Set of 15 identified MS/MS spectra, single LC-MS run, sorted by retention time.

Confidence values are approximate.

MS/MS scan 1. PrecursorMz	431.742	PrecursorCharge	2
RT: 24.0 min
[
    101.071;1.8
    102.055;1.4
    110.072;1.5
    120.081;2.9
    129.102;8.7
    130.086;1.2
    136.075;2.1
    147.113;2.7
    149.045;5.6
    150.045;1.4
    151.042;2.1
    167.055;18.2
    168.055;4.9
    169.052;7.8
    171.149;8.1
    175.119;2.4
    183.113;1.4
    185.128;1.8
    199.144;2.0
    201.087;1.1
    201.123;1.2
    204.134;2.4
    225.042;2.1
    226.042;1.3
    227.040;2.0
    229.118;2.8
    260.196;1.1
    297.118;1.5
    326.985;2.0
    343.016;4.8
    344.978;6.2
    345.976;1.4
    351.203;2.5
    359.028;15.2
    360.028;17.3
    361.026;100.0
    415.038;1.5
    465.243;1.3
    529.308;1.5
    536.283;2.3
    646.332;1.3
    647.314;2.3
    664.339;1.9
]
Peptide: VVQANFGK
Reliability: 90%
Share of listed intensity explained: 16% | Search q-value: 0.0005
Matched peaks: 101.071 [imm. Q], 120.081 [imm. F], 129.102 [y1-H2O], 130.086 [y1-NH3], 147.113 [y1], 171.149 [a2], 199.144 [b2], 204.134 [y2], 351.203 [y3], 465.243 [y4], 536.283 [y5], 647.314 [y6-NH3], 664.339 [y6]

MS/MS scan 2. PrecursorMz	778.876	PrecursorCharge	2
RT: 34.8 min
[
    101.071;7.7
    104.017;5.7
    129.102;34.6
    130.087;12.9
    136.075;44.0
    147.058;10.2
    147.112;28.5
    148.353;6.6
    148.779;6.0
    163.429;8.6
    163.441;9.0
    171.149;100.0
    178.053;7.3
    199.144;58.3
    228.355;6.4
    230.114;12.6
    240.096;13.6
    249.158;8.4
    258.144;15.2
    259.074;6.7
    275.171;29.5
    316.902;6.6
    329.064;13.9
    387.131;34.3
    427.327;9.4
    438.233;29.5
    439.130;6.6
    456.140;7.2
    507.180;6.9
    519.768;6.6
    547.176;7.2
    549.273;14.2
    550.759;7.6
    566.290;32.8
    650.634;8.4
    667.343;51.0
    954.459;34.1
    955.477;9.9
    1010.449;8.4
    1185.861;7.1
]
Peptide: VVEQM[+15.9949]C[+71.0371]ITQYQK
Reliability: 90%
Matched peaks: 101.071 [imm. Q], 129.102 [y1-H2O], 130.087 [y1-NH3], 136.075 [imm. Y], 147.112 [y1], 171.149 [a2], 199.144 [b2], 230.114 [internal-TQ], 258.144 [y2-NH3], 275.171 [y2], 438.233 [y3], 549.273 [y4-NH3], 566.290 [y4], 667.343 [y5], 954.459 [y7]

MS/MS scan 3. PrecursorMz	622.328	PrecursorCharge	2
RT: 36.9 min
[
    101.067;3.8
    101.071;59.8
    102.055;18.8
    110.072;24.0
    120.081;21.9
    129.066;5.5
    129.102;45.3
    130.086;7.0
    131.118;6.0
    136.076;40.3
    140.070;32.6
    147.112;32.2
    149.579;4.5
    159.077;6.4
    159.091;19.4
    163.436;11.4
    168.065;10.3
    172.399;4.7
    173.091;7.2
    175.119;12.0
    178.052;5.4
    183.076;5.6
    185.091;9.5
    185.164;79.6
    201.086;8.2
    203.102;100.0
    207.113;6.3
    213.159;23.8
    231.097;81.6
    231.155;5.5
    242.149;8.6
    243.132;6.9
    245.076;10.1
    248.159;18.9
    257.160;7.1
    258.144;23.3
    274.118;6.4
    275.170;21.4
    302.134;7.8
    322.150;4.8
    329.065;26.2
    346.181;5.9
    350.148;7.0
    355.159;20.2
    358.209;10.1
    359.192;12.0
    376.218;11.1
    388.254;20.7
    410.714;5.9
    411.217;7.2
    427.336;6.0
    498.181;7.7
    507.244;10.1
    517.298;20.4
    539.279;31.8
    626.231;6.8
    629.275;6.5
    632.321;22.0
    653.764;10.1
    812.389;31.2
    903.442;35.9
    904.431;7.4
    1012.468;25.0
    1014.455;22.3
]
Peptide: VLQGDVDEIQK
Reliability: 99%
Share of listed intensity explained: 38% | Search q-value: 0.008
Matched peaks: 101.071 [imm. Q], 102.055 [imm. E], 129.102 [y1-H2O], 130.086 [y1-NH3], 147.112 [y1], 185.164 [a2], 213.159 [b2], 257.160 [y2-H2O], 258.144 [y2-NH3], 275.170 [y2], 388.254 [y3], 507.244 [y9-H2O++], 517.298 [y4], 632.321 [y5], 903.442 [y8], 1014.455 [y9-NH3]
Further peaks fit a co-eluting peptide: TEAESWYQTK, charge 2, m/z 621.78; its peaks: 231.097 [b2], 248.159 [y2], 302.134 [b3], 376.218 [y3], 539.279 [y4], 812.389 [y6], 1012.468 [y8]

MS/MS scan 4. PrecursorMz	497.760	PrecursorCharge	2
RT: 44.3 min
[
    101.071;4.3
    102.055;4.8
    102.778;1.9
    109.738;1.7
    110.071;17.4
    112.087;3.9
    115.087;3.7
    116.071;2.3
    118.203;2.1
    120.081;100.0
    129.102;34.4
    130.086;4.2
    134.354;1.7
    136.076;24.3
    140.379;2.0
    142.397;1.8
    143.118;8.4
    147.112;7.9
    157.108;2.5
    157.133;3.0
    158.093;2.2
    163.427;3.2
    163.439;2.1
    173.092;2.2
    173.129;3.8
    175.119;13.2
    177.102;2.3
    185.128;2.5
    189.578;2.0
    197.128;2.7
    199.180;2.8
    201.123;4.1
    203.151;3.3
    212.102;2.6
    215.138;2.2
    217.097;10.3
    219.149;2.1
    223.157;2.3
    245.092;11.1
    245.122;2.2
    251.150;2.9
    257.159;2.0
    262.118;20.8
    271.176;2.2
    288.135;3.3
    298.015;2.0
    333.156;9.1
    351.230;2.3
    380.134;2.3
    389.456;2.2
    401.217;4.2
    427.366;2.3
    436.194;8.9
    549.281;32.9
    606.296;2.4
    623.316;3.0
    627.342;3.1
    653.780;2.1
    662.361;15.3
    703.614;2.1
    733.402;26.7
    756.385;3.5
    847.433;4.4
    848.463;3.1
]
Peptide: FNAILC[+71.0371]SR
Reliability: 90%
Matched peaks: 112.087 [imm. R-NH3], 120.081 [imm. F], 157.108 [y1-H2O], 157.133 [internal-AI-CO], 158.093 [y1-NH3], 175.119 [y1], 185.128 [internal-AI], 245.092 [b2-NH3], 245.122 [y2-NH3], 262.118 [b2], 288.135 [internal-LC[+71.0371]], 333.156 [b3], 436.194 [y3], 549.281 [y4], 662.361 [y5], 733.402 [y6], 847.433 [y7]

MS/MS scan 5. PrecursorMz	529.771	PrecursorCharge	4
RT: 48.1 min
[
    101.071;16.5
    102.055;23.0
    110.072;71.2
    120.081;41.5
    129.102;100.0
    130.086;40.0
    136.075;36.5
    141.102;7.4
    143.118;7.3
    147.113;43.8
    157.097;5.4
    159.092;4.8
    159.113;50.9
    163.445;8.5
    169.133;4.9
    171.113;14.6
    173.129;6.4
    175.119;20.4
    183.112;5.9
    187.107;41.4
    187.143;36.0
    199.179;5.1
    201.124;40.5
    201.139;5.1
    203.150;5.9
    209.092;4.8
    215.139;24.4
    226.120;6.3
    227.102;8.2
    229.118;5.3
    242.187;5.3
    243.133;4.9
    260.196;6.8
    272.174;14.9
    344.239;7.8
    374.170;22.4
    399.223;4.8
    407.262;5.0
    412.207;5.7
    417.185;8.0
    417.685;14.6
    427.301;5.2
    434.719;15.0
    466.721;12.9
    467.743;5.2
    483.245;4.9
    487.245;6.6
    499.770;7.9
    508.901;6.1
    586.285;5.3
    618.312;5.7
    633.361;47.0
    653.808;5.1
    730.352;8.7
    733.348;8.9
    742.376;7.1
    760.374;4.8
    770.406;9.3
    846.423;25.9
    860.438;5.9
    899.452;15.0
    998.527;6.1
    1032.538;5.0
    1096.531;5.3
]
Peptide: VSPM(+15.99)RPSTM(+15.99)VVEHPEFLK
Reliability: 90%
Share of listed intensity explained: 54% | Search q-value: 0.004
Matched peaks: 102.055 [imm. E], 110.072 [imm. H], 120.081 [imm. F], 129.102 [y1-H2O], 130.086 [y1-NH3], 147.113 [y1], 159.113 [a2], 187.107 [b2], 242.187 [y2-H2O], 260.196 [y2], 374.170 [internal-PEF], 407.262 [y3], 483.245 [y16++++], 499.770 [y8++], 633.361 [y5], 733.348 [b13-H2O++], 770.406 [y6], 899.452 [y7], 998.527 [y8]

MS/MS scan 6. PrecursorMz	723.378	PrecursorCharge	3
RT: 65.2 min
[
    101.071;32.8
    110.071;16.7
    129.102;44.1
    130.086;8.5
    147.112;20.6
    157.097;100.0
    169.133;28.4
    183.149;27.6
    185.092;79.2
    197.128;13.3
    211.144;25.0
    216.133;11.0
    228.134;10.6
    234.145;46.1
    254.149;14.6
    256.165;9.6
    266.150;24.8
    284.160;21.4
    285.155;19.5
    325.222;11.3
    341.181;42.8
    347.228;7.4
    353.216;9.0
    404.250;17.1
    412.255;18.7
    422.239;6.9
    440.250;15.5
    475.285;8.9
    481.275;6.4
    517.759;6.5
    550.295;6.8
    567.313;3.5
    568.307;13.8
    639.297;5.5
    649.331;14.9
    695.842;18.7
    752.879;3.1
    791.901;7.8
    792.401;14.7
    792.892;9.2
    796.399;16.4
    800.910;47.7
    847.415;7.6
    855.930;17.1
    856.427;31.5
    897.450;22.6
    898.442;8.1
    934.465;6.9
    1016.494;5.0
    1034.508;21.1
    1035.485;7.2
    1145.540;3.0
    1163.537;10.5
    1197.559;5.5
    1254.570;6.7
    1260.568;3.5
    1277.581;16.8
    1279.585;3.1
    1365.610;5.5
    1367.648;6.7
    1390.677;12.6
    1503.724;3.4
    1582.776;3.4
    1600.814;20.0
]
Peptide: SPVGVQPILNEHTFC[+71.0371]AGLSK
Reliability: 90%
Matched peaks: 101.071 [imm. Q], 110.071 [imm. H], 129.102 [y1-H2O], 130.086 [y1-NH3], 147.112 [y1], 157.097 [a2], 169.133 [internal-PV-CO], 183.149 [internal-PI-CO], 185.092 [b2], 197.128 [internal-PV], 211.144 [internal-PI], 216.133 [y2-H2O], 228.134 [internal-VQ], 234.145 [y2], 254.149 [internal-PVG], 256.165 [a3], 266.150 [b3-H2O], 284.160 [b3], 285.155 [internal-GVQ], 341.181 [b4], 347.228 [y3], 353.216 [internal-PVGV], 404.250 [y4], 412.255 [a5], 422.239 [b5-H2O], 440.250 [b5], 475.285 [y5], 481.275 [internal-PVGVQ], 517.759 [y9++], 550.295 [b6-H2O], 567.313 [internal-PILNE], 568.307 [b6], 639.297 [y11++], 649.331 [y6], 695.842 [y12++], 791.901 [y14-H2O++], 792.401 [y14-NH3++], 796.399 [y7], 800.910 [y14++], 847.415 [b15++], 855.930 [y15-H2O++], 856.427 [y15-NH3++], 897.450 [y8], 934.465 [y17-NH3++], 1016.494 [y9-H2O], 1034.508 [y9], 1145.540 [y10-H2O], 1163.537 [y10], 1260.568 [y11-NH3], 1277.581 [y11], 1390.677 [y12], 1600.814 [y14]

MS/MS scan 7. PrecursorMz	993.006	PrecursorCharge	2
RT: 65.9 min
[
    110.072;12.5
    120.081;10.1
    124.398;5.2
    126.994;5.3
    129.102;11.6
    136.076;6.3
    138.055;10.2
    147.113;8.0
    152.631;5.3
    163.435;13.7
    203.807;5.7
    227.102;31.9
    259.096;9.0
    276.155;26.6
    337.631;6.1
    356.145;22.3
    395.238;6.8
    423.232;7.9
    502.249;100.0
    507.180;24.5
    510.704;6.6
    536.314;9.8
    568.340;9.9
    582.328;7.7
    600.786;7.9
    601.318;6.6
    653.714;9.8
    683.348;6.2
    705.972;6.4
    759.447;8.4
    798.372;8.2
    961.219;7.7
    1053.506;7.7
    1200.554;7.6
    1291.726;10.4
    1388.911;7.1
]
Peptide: VSVHLM(+15.99)DSPAFLAVPEEK
Reliability: 99%
Share of listed intensity explained: 64% | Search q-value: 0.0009
Matched peaks: 110.072 [imm. H], 120.081 [imm. F], 129.102 [y1-H2O], 147.113 [y1], 227.102 [internal-PE], 276.155 [y2], 356.145 [internal-PEE], 395.238 [a4], 423.232 [b4], 502.249 [y4], 536.314 [b5], 600.786 [b11++], 601.318 [y5], 683.348 [b6], 798.372 [b7], 1053.506 [b10], 1200.554 [b11]

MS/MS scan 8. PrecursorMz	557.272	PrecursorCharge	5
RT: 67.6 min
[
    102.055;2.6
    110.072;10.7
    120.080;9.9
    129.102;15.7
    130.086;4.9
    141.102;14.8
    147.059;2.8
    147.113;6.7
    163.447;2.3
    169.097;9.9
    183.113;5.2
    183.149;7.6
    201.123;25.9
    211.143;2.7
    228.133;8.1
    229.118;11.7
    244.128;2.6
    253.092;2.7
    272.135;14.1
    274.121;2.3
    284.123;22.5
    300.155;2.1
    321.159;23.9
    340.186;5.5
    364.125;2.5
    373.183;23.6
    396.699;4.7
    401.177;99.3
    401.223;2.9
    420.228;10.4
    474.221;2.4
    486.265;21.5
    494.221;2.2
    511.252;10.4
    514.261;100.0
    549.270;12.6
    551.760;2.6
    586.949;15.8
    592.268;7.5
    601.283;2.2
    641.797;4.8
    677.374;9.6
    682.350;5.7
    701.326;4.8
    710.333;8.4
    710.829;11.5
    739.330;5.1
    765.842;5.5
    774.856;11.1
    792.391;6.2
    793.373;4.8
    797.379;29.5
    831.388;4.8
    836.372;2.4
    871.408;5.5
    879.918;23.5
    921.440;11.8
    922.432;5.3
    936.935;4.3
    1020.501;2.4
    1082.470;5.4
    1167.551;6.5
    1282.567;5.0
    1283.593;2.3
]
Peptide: RDELPADLNPLEHDFVEDKEVC[+71.0371]K
Reliability: 90%
Matched peaks: 102.055 [imm. E], 110.072 [imm. H], 120.080 [imm. F], 129.102 [y1-H2O], 130.086 [y1-NH3], 141.102 [internal-PA-CO], 147.113 [y1], 169.097 [internal-PA], 183.149 [internal-LP-CO], 201.123 [internal-DL-CO], 211.143 [internal-LP], 228.133 [internal-LN], 229.118 [internal-DL], 244.128 [internal-DK], 253.092 [internal-HD], 272.135 [b2], 274.121 [internal-VC[+71.0371]], 284.123 [internal-PAD], 300.155 [internal-ADL], 321.159 [y2], 340.186 [internal-ELP], 373.183 [a3], 396.699 [y6++], 401.177 [b3], 420.228 [y3], 486.265 [a4], 511.252 [internal-PADLN], 514.261 [b4], 549.270 [y4], 586.949 [y14+++], 592.268 [internal-PLEHD], 641.797 [y10++], 682.350 [b6], 701.326 [y11-H2O++], 710.333 [y11++], 710.829 [y11++ isotope], 765.842 [y12-H2O++], 774.856 [y12++], 792.391 [y6], 797.379 [b7], 831.388 [y13++], 871.408 [y14-NH3++], 879.918 [y14++], 921.440 [y7], 936.935 [y15++], 1020.501 [y8]

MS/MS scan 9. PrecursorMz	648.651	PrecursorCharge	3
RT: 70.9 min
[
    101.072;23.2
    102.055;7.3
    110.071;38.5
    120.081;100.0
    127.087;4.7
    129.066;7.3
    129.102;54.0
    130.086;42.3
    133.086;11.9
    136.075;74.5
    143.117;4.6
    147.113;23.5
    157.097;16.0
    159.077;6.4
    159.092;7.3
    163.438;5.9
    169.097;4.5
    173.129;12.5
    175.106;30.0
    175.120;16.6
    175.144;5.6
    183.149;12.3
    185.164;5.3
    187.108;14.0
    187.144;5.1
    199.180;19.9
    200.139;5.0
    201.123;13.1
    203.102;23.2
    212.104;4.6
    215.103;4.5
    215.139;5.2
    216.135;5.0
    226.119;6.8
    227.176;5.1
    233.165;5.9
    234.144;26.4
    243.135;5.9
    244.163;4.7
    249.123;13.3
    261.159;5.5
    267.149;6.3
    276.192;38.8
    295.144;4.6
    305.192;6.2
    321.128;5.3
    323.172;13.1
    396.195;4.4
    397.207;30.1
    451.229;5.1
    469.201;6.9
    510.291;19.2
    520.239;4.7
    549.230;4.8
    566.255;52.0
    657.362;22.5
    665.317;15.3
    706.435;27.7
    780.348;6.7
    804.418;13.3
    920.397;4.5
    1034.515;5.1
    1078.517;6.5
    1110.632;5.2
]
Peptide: TTPPQQDVDGTFFLYSK
Reliability: 90%
Share of listed intensity explained: 62% | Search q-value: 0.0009
Matched peaks: 101.072 [imm. Q], 120.081 [imm. F], 129.102 [y1-H2O], 130.086 [y1-NH3], 136.075 [imm. Y], 147.113 [y1], 159.077 [internal-GT], 175.106 [a2], 187.108 [internal-DV-CO], 203.102 [b2], 215.103 [internal-DV], 216.135 [y2-H2O], 226.119 [internal-PQ], 233.165 [internal-FL-CO], 234.144 [y2], 249.123 [internal-TF], 261.159 [internal-FL], 267.149 [internal-FF-CO], 295.144 [internal-FF], 323.172 [internal-PPQ], 397.207 [b4], 451.229 [internal-PPQQ], 469.201 [internal-PQQD], 510.291 [y4], 566.255 [internal-PPQQD], 657.362 [y5]

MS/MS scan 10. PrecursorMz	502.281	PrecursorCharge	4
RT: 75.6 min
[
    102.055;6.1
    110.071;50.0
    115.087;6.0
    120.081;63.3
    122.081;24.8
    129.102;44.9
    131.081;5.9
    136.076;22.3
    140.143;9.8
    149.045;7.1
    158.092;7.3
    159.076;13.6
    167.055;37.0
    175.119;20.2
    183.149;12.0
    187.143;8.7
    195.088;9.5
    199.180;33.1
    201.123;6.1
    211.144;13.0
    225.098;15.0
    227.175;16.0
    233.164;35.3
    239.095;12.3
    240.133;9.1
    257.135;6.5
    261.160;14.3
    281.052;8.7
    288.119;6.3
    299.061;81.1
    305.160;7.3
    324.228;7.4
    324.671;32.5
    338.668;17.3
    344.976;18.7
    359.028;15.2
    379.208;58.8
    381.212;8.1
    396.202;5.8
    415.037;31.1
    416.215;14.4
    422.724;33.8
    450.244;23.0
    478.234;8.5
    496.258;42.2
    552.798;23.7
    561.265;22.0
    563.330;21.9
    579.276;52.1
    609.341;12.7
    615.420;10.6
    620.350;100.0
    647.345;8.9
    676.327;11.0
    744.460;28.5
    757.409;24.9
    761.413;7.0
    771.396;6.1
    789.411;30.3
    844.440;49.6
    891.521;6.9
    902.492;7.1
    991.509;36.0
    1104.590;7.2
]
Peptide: TGEKYPLIIFSHGLGAFR
Reliability: 90%
Share of listed intensity explained: 69% | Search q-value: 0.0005
Matched peaks: 102.055 [imm. E], 110.071 [imm. H], 120.081 [imm. F], 131.081 [a2], 136.076 [imm. Y], 158.092 [y1-NH3], 159.076 [b2], 175.119 [y1], 183.149 [internal-PL-CO], 195.088 [internal-HG], 199.180 [internal-LI-CO], 211.144 [internal-PL], 225.098 [internal-SH], 227.175 [internal-LI], 233.164 [internal-IF-CO], 261.160 [internal-IF], 288.119 [b3], 305.160 [y2-NH3], 324.228 [internal-PLI], 338.668 [b6++], 379.208 [y7++], 416.215 [b4], 422.724 [y8++], 450.244 [y4], 496.258 [y9++], 552.798 [y10++], 561.265 [b5-H2O], 563.330 [y5], 579.276 [b5], 609.341 [y11++], 620.350 [y6], 676.327 [b6], 757.409 [y7], 761.413 [a7], 771.396 [b7-H2O], 789.411 [b7], 844.440 [y8], 902.492 [b8], 991.509 [y9], 1104.590 [y10]

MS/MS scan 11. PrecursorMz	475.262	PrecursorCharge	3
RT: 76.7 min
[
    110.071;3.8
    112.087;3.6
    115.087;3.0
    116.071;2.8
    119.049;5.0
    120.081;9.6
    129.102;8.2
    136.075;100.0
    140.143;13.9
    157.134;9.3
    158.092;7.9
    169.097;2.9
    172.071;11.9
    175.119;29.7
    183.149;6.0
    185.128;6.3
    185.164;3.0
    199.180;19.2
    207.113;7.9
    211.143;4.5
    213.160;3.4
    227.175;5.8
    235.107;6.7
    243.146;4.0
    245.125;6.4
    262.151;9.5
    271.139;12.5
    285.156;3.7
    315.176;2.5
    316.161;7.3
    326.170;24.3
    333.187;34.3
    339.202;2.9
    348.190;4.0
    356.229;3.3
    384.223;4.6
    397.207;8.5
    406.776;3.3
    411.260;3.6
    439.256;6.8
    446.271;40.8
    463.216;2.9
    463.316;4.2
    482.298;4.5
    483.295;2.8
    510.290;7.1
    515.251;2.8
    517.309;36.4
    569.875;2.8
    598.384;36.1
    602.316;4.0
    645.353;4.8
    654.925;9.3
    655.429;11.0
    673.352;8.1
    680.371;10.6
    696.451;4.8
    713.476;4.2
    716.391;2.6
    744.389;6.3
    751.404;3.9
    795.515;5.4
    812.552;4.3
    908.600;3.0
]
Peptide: APLDLYAYALASR
Reliability: 90%
Share of listed intensity explained: 65% | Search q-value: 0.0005
Matched peaks: 112.087 [imm. R-NH3], 136.075 [imm. Y], 157.134 [internal-AL-CO], 158.092 [y1-NH3], 169.097 [b2], 175.119 [y1], 183.149 [internal-PL-CO], 185.128 [internal-AL], 207.113 [internal-YA-CO], 211.143 [internal-PL], 235.107 [internal-YA], 245.125 [y2-NH3], 262.151 [y2], 315.176 [y3-H2O], 316.161 [y3-NH3], 326.170 [internal-PLD], 333.187 [y3], 348.190 [internal-LYA], 397.207 [b4], 439.256 [internal-PLDL], 446.271 [y4], 463.216 [internal-DLYA], 482.298 [a5], 510.290 [b5], 517.309 [y5], 602.316 [internal-PLDLY], 673.352 [b6], 680.371 [y6], 716.391 [a7], 744.389 [b7], 751.404 [y7]

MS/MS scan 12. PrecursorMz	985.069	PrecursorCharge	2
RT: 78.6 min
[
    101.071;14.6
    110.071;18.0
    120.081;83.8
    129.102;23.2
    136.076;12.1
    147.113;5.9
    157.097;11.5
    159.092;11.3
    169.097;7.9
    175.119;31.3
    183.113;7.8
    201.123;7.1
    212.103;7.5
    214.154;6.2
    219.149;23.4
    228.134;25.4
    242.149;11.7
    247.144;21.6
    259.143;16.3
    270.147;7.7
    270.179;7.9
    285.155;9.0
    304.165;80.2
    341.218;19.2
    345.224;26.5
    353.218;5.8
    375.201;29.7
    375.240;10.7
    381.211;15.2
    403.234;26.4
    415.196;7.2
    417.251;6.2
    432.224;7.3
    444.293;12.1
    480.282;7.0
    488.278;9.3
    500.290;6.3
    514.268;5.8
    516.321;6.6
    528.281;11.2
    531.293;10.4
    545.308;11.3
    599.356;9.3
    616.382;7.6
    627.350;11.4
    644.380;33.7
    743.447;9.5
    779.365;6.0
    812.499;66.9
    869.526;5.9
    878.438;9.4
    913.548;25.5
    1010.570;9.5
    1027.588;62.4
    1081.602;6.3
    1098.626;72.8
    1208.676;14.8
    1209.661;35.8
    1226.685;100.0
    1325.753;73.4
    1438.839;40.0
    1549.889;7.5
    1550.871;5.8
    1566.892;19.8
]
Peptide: GVFVQLVQANTPASLVGLR
Reliability: 99%
Share of listed intensity explained: 84% | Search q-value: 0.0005
Matched peaks: 101.071 [imm. Q], 120.081 [imm. F], 129.102 [a2], 157.097 [b2], 169.097 [internal-PA], 175.119 [y1], 183.113 [internal-SL-H2O], 201.123 [internal-SL], 214.154 [internal-QL-CO], 219.149 [internal-VF-CO], 228.134 [internal-VQ], 242.149 [internal-QL], 247.144 [internal-VF], 270.147 [internal-TPA], 270.179 [internal-LVG], 304.165 [b3], 341.218 [internal-VQL], 345.224 [y3], 375.201 [internal-FVQ], 375.240 [a4], 403.234 [b4], 415.196 [internal-QANT], 444.293 [y4], 514.268 [b5-NH3], 531.293 [b5], 616.382 [a6], 627.350 [b6-NH3], 644.380 [b6], 743.447 [b7], 812.499 [y8], 913.548 [y9], 1010.570 [y10-NH3], 1027.588 [y10], 1081.602 [y11-NH3], 1098.626 [y11], 1208.676 [y12-H2O], 1209.661 [y12-NH3], 1226.685 [y12], 1325.753 [y13], 1438.839 [y14], 1566.892 [y15]

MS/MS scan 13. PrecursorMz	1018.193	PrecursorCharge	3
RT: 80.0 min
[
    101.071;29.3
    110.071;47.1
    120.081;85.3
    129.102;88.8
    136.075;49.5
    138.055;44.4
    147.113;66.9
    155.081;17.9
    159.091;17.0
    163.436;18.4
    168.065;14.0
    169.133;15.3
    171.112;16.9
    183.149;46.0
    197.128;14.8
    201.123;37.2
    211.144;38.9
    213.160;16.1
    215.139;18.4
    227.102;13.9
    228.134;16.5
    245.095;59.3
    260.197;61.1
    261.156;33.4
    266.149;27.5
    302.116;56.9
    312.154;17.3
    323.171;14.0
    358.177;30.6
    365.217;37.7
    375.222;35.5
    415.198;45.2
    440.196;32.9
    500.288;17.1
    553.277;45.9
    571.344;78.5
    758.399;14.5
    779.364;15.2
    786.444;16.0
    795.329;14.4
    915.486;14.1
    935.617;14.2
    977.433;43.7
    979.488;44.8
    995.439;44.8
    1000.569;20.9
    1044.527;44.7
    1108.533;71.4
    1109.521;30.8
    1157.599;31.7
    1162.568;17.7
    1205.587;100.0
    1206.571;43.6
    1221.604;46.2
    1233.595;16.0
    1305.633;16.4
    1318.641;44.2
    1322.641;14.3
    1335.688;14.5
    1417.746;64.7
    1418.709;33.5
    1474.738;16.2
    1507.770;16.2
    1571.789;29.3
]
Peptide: LPPAC[+71.0371]PEESPLLVGPM[+15.9949]LIEFNM[+15.9949]PVDLK
Reliability: 90%
Matched peaks: 120.081 [imm. F], 129.102 [y1-H2O], 147.113 [y1], 155.081 [internal-GP], 169.133 [internal-PV-CO], 183.149 [a2], 197.128 [internal-PV], 211.144 [b2], 213.160 [internal-LV], 227.102 [internal-PE], 245.095 [internal-PM[+15.9949]], 260.197 [y2], 266.149 [internal-PPA], 302.116 [internal-GPM[+15.9949]], 312.154 [internal-PVD], 358.177 [internal-PM[+15.9949]L], 375.222 [y3], 415.198 [internal-GPM[+15.9949]L], 440.196 [internal-PPAC[+71.0371]], 553.277 [b5], 571.344 [y5], 779.364 [b7], 915.486 [y16-H2O++], 977.433 [b9-H2O], 979.488 [y8], 995.439 [b9], 1044.527 [y9-CH4SO], 1108.533 [y9], 1205.587 [b11], 1221.604 [y10], 1417.746 [b13], 1474.738 [b14], 1571.789 [b15]

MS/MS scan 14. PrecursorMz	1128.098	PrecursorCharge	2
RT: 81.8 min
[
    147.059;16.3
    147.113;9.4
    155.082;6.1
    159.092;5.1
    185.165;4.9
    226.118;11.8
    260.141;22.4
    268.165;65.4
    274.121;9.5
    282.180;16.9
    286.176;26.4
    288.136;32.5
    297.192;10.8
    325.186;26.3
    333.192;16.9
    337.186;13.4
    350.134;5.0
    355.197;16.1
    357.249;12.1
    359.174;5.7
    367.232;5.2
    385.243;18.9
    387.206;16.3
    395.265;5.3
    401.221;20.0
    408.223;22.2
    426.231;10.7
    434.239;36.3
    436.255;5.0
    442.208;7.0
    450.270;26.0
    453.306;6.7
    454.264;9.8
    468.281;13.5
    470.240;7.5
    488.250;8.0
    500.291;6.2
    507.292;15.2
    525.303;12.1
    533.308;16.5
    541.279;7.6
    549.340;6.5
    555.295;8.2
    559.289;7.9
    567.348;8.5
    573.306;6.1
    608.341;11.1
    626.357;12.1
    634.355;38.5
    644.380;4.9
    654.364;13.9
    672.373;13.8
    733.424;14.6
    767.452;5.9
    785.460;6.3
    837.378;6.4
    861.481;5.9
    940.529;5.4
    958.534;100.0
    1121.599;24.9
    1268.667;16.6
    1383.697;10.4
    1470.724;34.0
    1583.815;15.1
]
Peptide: ATLVC[+71.0371]LISDFYPGAVTVTWK
Reliability: 90%
Matched peaks: 147.113 [y1], 155.082 [b2-H2O], 159.092 [imm. W], 226.118 [internal-PGA], 260.141 [internal-C[+71.0371]L-CO], 268.165 [b3-H2O], 274.121 [internal-VC[+71.0371]], 286.176 [b3], 288.136 [internal-C[+71.0371]L], 325.186 [internal-PGAV], 333.192 [y2], 350.134 [internal-SDF], 357.249 [a4], 367.232 [b4-H2O], 385.243 [b4], 387.206 [internal-LVC[+71.0371]], 401.221 [internal-C[+71.0371]LI], 426.231 [internal-PGAVT], 434.239 [y3], 488.250 [internal-TLVC[+71.0371]], 500.291 [internal-LVC[+71.0371]L], 525.303 [internal-PGAVTV], 533.308 [y4], 541.279 [b5-H2O], 559.289 [b5], 634.355 [y5], 644.380 [a6], 654.364 [b6-H2O], 672.373 [b6], 733.424 [y6], 767.452 [b7-H2O], 785.460 [b7], 861.481 [y8], 940.529 [y9-H2O], 958.534 [y9], 1121.599 [y10], 1268.667 [y11], 1383.697 [y12], 1470.724 [y13], 1583.815 [y14]

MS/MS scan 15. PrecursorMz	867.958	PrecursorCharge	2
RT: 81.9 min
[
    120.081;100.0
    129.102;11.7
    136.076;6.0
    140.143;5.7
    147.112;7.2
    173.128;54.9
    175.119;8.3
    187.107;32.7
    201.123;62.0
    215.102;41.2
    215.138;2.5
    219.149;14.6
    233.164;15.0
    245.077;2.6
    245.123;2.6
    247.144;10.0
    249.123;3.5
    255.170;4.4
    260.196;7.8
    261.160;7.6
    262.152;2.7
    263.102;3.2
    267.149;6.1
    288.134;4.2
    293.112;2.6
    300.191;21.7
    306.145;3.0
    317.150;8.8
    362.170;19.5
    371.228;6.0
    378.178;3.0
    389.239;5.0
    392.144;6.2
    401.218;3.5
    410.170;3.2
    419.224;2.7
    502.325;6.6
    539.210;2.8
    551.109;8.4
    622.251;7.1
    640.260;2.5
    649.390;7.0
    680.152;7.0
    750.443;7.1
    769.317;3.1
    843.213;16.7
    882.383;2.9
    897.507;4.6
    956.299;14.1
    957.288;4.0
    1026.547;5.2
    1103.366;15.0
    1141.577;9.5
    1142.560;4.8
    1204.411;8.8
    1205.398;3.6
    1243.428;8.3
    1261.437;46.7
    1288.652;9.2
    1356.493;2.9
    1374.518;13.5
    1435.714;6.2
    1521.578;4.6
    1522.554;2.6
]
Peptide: SIVFFDEFTFLELK
Reliability: 99%
Share of listed intensity explained: 54% | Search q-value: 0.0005
Matched peaks: 120.081 [imm. F], 129.102 [y1-H2O], 147.112 [y1], 173.128 [a2], 201.123 [b2], 219.149 [internal-VF-CO], 233.164 [internal-FL-CO], 245.077 [internal-DE], 247.144 [internal-VF], 249.123 [internal-FT], 260.196 [y2], 261.160 [internal-FL], 263.102 [internal-FD], 300.191 [b3], 371.228 [y3-H2O], 389.239 [y3], 392.144 [internal-FDE], 410.170 [internal-FFD], 502.325 [y4], 539.210 [internal-FFDE], 649.390 [y5], 750.443 [y6], 897.507 [y7], 1026.547 [y8], 1141.577 [y9], 1288.652 [y10], 1435.714 [y11]

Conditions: organism=Sus scrofa domesticus. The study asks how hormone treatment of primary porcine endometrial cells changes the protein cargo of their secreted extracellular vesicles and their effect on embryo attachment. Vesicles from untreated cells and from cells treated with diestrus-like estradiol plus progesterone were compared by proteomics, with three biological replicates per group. Sample conditions: strain: primary endometrial cells; material: extracellular vesicles from cell culture medium; medium: DMEM without fetal bovine serum. Proteins were proteolysed with trypsin. The spectra were recorded on Q Exactive.